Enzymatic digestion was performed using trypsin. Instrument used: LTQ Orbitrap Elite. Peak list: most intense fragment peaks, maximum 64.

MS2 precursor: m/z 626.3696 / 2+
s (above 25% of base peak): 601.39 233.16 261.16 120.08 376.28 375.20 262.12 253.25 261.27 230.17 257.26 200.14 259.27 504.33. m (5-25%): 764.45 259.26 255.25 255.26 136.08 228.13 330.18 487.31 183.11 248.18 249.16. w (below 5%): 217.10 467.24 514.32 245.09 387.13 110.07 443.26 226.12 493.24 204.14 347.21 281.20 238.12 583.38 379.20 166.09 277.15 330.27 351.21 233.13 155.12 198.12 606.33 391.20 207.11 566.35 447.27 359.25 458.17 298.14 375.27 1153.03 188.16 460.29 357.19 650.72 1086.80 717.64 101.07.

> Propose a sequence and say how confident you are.
IFNIYPQK(tmt), 99%

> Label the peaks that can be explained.
101.07 is imm. Q, 120.08 is imm. F, 136.08 is imm. Y, 198.12 is int. PQ-CO, 200.14 is int. NI-CO, 226.12 is int. PQ, 228.13 is int. NI, 230.17 is tag ion, 233.16 is a2, 249.16 is int. IY-CO, 261.16 is b2, 262.12 is int. FN, 277.15 is int. IY, 347.21 is a3, 357.19 is b3-H2O, 359.25 is y1-NH3, 375.20 is b3, 376.28 is y1, 391.20 is int. NIY, 487.31 is y2-NH3, 504.33 is y2, 583.38 is y3-H2O, 601.39 is y3, 764.45 is y4

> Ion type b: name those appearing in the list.
b2 and b3.

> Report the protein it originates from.
dihydropyrimidinase (MGAL_10B083983, A0A8B6H9E3), residues 435 to 442.